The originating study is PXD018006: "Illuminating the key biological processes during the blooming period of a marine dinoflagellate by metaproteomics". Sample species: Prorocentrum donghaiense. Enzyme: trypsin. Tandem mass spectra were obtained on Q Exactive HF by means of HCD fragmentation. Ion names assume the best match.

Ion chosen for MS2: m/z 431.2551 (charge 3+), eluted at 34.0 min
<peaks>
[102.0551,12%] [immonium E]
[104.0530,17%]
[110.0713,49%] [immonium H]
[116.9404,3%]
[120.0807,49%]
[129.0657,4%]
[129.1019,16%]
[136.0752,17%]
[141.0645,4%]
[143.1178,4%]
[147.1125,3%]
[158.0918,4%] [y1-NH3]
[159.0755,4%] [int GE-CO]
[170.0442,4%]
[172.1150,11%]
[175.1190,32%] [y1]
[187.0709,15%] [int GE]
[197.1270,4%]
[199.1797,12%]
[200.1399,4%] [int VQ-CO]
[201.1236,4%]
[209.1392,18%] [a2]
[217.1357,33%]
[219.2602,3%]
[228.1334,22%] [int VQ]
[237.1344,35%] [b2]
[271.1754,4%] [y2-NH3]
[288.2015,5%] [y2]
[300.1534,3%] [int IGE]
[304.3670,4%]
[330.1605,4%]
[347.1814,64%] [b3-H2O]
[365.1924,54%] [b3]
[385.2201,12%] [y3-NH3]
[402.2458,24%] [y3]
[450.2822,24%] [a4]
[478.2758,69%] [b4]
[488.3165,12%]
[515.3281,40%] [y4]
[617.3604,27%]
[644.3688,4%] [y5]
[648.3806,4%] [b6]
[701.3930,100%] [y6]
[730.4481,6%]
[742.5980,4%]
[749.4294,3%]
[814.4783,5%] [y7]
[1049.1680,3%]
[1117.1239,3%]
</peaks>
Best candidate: HVQLIGEINLR [60%] / HVQIIGEINLR [40%]
The I/L forms fit the peaks equally well.